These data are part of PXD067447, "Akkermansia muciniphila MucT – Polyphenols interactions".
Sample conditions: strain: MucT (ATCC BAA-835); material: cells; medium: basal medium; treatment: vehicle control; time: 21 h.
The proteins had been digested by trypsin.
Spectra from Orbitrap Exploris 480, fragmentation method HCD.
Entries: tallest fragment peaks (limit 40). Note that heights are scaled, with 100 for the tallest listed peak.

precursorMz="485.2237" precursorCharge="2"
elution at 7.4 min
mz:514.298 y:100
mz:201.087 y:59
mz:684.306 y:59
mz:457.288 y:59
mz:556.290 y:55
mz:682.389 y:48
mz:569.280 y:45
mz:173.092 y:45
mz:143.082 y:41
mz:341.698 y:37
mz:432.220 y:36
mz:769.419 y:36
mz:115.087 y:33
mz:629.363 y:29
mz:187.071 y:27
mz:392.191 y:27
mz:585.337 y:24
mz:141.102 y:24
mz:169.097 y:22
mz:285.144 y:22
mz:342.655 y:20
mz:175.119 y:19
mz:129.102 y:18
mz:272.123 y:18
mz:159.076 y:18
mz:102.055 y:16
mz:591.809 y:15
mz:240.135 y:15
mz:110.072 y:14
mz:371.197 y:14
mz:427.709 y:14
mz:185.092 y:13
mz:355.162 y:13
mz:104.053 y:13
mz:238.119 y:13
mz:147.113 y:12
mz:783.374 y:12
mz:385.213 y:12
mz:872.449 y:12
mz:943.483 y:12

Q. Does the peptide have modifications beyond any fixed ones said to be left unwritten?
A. No reportable modification.

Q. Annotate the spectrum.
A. 110.072 is imm. H | 159.076 is a2+ | 175.119 is y1+ | 187.071 is b2+ | 285.144 is y5++ | 342.655 is y6++ | 392.191 is y7++ | 427.709 is y8++ | 432.220 is y4+ | 569.280 is y5+ | 684.306 is y6+ | 783.374 is y7+

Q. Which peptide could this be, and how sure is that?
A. DAVDHAADR
Conf.: 0.99
Lower-ranked matches: none found